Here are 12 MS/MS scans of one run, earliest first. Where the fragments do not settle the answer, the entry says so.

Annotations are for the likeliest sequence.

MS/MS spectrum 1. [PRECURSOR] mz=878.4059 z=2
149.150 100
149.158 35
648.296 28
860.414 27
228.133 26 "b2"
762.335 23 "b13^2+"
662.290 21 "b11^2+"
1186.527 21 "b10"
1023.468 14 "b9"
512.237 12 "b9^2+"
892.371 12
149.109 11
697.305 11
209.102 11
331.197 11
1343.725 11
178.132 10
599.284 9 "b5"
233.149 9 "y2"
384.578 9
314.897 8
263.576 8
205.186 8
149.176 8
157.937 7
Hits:
1. LNFSHGTHEYHAETI [0.90]

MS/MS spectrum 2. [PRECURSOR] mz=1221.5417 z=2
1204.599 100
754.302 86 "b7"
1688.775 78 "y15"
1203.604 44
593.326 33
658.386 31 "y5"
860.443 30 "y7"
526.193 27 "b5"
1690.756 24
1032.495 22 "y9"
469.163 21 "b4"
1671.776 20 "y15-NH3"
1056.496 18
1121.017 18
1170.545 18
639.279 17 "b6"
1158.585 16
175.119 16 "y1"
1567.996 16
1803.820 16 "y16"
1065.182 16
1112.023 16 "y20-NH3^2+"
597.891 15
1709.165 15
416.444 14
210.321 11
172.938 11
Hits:
1. SDEHGIDPTGTYHGDSDLQLER [0.90]

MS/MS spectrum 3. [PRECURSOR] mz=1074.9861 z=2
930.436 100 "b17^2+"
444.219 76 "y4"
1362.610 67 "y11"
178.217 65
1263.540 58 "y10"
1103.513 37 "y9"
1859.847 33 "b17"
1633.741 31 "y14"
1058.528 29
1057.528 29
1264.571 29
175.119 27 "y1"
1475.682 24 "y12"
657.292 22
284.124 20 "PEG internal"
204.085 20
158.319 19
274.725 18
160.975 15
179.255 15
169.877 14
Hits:
1. GTMPEGTIVC(cam)C(cam)LEEKPGDR [0.90]

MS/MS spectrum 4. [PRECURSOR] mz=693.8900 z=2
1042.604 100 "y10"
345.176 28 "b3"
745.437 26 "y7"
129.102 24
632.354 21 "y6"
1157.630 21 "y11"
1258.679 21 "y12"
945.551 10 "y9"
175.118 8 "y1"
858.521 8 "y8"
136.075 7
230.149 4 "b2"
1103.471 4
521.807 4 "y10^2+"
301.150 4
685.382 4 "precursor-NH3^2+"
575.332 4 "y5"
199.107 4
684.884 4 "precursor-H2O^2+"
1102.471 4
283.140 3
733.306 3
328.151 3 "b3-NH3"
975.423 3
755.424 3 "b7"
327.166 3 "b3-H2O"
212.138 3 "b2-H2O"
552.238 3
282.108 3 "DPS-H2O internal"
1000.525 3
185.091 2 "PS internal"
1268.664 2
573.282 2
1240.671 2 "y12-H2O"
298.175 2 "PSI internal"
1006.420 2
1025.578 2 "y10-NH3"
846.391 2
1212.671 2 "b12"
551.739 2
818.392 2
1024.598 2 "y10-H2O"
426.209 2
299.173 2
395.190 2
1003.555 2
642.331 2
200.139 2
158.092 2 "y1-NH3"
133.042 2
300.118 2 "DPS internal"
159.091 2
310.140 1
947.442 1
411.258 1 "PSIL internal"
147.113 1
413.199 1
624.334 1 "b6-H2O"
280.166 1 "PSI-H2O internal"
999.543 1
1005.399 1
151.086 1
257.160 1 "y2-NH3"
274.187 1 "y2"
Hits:
1. KTDPSILGGMIVR [0.99]

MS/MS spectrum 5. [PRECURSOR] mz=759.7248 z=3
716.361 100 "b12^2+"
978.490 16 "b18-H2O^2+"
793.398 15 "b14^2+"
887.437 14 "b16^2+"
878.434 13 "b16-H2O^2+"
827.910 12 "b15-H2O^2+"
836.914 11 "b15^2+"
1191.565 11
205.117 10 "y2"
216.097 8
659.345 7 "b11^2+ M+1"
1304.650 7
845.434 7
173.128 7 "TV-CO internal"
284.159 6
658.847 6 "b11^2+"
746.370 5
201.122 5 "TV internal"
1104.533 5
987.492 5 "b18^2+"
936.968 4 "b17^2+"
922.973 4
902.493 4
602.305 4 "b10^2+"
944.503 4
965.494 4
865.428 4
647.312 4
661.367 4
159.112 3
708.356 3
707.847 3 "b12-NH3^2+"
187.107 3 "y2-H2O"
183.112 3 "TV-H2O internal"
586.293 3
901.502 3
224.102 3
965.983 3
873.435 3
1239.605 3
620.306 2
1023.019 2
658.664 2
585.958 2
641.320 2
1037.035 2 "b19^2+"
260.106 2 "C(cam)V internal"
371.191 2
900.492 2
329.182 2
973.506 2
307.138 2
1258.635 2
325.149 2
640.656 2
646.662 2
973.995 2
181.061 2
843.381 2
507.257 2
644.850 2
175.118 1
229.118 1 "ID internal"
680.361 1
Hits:
1. RYC(cam)VRPNSGIIDPGSTVTVSV [0.90]

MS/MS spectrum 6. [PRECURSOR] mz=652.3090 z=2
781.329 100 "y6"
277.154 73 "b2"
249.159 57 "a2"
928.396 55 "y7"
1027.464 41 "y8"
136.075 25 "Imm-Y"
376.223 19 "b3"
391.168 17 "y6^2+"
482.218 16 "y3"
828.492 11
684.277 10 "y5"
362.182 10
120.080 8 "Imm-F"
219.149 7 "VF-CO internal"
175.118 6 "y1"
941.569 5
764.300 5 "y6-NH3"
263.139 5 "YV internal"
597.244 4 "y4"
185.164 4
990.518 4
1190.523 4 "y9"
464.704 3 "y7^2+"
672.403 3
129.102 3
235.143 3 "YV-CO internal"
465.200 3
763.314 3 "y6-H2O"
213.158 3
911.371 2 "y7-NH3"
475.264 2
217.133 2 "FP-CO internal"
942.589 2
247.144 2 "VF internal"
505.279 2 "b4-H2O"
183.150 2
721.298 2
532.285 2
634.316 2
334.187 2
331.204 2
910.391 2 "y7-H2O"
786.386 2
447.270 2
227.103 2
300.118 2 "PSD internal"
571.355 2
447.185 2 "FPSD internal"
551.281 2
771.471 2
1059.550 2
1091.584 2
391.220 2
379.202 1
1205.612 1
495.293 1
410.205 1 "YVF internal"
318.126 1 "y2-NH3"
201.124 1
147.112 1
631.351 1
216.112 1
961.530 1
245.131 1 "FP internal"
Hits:
1. LYVFPSDFC(cam)R [0.99]

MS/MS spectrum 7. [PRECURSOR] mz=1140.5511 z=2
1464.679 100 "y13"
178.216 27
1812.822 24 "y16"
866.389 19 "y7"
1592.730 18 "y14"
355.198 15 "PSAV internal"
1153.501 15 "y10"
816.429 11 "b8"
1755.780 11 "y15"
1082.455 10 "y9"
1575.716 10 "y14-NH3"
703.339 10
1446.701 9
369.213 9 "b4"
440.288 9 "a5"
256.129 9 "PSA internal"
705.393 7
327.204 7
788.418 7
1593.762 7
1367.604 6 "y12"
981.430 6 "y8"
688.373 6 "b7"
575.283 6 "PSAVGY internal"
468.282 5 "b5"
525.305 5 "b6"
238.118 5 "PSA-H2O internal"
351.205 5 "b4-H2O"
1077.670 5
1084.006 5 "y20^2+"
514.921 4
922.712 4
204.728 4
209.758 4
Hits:
1. IPSAVGYQPTLATDMGTMQE(me)R [0.60]
2. IPSAVGYQPTLATDMGTMQER(me) [0.20]
Too few site-determining ions to place the modification firmly.

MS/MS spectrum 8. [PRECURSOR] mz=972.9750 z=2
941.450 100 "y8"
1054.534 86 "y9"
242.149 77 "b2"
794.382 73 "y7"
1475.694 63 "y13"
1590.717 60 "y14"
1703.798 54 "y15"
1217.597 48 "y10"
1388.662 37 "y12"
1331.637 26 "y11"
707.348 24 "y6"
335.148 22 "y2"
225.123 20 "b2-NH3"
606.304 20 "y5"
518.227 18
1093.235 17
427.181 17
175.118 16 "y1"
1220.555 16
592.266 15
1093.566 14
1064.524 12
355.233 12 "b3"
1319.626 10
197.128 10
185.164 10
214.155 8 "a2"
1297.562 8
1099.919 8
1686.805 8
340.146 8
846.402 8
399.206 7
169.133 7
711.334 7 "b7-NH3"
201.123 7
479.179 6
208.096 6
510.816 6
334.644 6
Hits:
1. LQLDSGNYLFSTSAIC(cam)R [0.99]

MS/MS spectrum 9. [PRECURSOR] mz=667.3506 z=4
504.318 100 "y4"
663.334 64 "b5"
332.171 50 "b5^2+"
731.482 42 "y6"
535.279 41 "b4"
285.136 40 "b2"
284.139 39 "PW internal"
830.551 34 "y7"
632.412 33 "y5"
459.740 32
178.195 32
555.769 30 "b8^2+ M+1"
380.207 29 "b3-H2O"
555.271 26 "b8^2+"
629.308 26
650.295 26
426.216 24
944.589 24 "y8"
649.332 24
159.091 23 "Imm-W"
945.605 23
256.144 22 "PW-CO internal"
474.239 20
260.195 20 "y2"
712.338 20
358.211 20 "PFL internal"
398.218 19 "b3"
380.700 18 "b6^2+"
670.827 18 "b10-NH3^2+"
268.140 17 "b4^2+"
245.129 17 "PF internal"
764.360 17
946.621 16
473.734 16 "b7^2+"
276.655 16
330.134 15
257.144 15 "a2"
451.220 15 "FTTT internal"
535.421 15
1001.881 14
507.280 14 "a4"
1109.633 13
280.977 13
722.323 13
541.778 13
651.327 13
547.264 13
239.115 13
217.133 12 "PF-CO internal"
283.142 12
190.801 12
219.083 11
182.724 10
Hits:
1. HFIHQPWYFTTTYNVVKPFLK [0.99]

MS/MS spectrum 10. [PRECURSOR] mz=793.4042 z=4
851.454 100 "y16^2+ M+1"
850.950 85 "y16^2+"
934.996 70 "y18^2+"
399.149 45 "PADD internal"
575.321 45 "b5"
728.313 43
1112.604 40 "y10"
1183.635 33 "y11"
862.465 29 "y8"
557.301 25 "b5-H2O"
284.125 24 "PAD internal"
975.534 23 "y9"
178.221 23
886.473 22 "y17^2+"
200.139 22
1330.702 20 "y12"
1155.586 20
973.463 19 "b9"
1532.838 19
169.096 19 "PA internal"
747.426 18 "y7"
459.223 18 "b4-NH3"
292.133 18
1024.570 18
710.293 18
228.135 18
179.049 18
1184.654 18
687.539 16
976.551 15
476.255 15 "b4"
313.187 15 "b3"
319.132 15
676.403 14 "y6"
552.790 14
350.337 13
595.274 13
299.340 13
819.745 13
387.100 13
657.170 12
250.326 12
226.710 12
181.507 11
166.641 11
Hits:
1. QAIYVPADDLTDPAPATTFAHLDATTVLSR [0.90]

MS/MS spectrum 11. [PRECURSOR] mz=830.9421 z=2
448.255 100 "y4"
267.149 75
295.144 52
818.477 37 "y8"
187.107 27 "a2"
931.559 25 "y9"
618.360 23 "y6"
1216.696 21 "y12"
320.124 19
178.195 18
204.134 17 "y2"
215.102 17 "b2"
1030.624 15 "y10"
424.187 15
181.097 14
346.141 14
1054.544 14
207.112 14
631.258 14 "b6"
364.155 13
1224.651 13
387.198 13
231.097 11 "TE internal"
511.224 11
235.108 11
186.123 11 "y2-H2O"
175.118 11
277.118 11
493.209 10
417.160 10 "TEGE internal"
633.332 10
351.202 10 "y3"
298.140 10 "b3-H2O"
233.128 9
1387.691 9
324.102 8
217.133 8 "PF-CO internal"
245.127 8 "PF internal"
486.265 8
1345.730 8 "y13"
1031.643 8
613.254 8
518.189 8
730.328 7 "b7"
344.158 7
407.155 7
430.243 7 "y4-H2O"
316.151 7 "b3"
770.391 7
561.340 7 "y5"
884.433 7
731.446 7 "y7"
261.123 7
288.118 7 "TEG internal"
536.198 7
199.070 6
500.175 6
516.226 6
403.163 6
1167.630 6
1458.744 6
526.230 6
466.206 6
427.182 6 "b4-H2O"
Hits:
1. DVTEGEVISLGLPFGK [0.99]

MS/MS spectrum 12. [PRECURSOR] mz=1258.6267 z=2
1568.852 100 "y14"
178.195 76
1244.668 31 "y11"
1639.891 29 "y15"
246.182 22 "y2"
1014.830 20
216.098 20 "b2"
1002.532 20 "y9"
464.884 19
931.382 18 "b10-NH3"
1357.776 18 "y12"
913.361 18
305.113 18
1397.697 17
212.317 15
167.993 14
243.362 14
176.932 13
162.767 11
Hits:
1. TNVGDEGGFAPNILENSEALELVK [0.90]

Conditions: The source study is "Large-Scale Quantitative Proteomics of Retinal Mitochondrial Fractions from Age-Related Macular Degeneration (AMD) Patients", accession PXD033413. The sample analysed here came from Homo sapiens. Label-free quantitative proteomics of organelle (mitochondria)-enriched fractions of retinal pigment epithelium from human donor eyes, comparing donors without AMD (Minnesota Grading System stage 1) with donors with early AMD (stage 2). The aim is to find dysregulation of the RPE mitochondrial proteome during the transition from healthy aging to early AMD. Sample conditions: material: retinal pigment epithelium, organelle-enriched fraction; clinical group: early AMD (Minnesota Grading System stage 2). Proteins were proteolysed with trypsin. MS used: Orbitrap Fusion Lumos.